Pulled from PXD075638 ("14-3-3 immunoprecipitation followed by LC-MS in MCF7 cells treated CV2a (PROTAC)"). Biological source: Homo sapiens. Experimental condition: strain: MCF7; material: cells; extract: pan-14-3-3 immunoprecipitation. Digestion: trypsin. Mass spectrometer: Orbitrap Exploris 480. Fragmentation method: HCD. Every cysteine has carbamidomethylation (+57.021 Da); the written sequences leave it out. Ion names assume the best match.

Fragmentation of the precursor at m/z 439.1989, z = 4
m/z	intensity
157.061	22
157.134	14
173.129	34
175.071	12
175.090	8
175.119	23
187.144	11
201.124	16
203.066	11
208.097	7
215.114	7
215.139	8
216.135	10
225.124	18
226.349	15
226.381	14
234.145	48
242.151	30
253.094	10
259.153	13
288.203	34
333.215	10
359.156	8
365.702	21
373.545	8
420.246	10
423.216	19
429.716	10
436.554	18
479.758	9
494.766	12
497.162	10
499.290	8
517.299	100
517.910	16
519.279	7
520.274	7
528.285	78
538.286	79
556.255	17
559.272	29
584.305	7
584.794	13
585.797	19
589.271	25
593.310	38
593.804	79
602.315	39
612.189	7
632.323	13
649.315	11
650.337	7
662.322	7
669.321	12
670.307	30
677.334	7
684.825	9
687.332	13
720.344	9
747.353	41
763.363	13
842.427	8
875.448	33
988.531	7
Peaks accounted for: 175.119 y_1, 365.702 y_6^2, 423.216 y_7^2, 479.758 y_8^2, 528.285 y_9^2, 585.797 y_10^2, 436.554 y_11^3, 517.910 y_13^3, 556.255 y_14^3, 203.066 b_2, 519.279 y_9-H2O^2, 175.071 a_2
Interpretation: SDDEHDPLDNTSRPR
P(correct): 0.99
Not ruled out: none
Modified residues: none
Monoisotopic mass: 1752.7663 Da
From protein: Unconventional myosin-XVIIIa (MYO18A, Q92614)
Location: 2020-2034